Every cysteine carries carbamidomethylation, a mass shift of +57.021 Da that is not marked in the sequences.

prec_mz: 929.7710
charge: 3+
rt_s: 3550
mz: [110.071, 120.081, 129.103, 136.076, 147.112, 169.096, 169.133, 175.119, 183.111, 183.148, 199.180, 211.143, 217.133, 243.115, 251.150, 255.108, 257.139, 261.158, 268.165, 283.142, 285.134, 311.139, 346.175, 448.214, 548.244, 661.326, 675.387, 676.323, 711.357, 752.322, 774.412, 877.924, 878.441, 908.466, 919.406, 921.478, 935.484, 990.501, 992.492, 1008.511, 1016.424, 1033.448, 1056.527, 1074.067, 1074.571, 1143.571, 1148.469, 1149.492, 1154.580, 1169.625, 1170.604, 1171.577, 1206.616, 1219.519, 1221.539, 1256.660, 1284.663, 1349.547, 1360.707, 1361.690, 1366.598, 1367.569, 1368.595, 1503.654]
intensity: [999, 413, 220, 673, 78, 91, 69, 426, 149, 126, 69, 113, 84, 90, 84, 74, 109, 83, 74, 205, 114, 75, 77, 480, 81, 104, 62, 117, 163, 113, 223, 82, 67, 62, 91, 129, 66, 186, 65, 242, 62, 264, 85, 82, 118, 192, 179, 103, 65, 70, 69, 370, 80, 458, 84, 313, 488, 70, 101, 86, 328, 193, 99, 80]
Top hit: DRFELIFSYLHFADNNELDASDR, firm, 99%
Elemental formula: C124H179N33O41 | Theoretical neutral mass: 2786.2936 Da | Mass error: -0.9 ppm | Intensity explained: 72% | Bond coverage: 15 of 22 | Observed mass: 2786.291 Da
Peak assignments: 110.071: imm. H; 120.081: imm. F; 136.076: imm. Y; 175.119: y1; 251.150: int. LH; 255.108: b2-NH3; 257.139: int. HF-CO; 261.158: int. IF; 285.134: int. HF; 448.214: y4; 548.244: b4; 661.326: b5; 676.323: y6; 711.357: b11^2; 752.322: y13^2; 774.412: b6; 877.924: b14^2; 919.406: y8; 921.478: b7; 990.501: b8-H2O; 1008.511: b8; 1016.424: y9-NH3; 1033.448: y9; 1143.571: a9; 1148.469: y10; 1171.577: b9; 1219.519: y11; 1256.660: a10; 1284.663: b10; 1349.547: y12-NH3; 1366.598: y12; 1503.654: y13

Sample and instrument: Experimental condition: run type: standard. The spectra were recorded with HCD fragmentation. The peptides are synthetic standards.